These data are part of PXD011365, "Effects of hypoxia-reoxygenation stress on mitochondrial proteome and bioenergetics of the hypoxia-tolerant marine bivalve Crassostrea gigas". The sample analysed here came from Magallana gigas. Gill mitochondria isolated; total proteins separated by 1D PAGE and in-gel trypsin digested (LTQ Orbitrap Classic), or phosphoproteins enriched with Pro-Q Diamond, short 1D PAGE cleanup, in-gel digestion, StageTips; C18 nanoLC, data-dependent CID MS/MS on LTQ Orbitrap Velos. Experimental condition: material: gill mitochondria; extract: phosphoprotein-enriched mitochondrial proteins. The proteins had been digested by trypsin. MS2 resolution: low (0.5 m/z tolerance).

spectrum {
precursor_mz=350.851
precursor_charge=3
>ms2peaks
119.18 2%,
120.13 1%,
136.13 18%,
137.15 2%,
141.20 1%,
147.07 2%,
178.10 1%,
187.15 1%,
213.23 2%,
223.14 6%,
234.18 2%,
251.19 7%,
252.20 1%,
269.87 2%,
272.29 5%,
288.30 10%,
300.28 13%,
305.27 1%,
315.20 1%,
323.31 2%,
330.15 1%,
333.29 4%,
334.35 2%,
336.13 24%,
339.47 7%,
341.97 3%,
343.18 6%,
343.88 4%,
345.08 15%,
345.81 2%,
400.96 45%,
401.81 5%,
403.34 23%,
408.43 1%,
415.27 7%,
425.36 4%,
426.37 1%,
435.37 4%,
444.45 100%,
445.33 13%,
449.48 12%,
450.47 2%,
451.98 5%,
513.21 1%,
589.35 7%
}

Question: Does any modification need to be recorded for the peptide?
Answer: No, none.

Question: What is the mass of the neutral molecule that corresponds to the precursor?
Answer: Applying (m/z − 1.00728) × 3 yields 1049.531 Da.

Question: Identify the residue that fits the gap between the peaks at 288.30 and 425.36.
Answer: The interval measures 137.06 and matches histidine (H), residue mass 137.06.

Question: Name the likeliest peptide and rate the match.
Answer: YSDFIHLR - 0.99

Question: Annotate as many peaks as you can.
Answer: 136.13 is imm. Y; 213.23 is y3++; 223.14 is a2; 251.19 is b2; 269.87 is y4++; 288.30 is y2; 345.08 is p-H2O+++; 400.96 is y6++; 425.36 is y3; 426.37 is y3 isotope; 444.45 is y7++

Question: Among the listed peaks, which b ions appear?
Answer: b2.

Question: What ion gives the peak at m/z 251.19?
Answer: m/z 251.19 is assigned as b2, that is, the first 2 residues (YS), charge 1+.